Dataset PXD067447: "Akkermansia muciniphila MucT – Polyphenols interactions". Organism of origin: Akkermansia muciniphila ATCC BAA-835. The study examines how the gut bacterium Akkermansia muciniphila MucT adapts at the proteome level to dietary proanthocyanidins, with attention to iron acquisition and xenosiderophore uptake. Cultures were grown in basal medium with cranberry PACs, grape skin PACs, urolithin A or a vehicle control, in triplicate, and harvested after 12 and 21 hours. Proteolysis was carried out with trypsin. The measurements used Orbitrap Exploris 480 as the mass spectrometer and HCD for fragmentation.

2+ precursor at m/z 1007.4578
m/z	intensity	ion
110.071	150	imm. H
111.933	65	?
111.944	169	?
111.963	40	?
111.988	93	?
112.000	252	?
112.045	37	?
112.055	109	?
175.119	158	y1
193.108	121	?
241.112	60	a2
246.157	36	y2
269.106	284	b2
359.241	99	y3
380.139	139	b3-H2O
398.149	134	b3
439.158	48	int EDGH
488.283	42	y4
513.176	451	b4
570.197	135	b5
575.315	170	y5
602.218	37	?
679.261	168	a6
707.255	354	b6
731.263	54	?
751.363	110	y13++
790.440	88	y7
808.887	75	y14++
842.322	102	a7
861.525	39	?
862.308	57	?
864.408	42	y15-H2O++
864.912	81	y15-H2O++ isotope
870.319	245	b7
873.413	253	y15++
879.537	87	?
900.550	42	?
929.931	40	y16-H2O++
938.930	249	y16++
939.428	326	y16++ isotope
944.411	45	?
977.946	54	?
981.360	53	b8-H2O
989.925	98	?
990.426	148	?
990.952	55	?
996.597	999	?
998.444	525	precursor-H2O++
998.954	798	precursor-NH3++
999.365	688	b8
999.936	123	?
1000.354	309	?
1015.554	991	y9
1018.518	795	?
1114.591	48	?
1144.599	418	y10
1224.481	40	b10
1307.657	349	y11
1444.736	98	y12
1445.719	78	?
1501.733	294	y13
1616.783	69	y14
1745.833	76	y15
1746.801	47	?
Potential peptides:
- HMEDGHYEPQSKSELAR (confidence 0.99)
Calculated mass: 2012.9010 Da
Precursor mass error: +0.0 ppm
Bond coverage: 14 of 16
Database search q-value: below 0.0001
From protein: Ribonuclease R (rnr, B2UQL2)
Location: 12-28
Residues whose order the peaks leave open: P9-Q10, S11-K12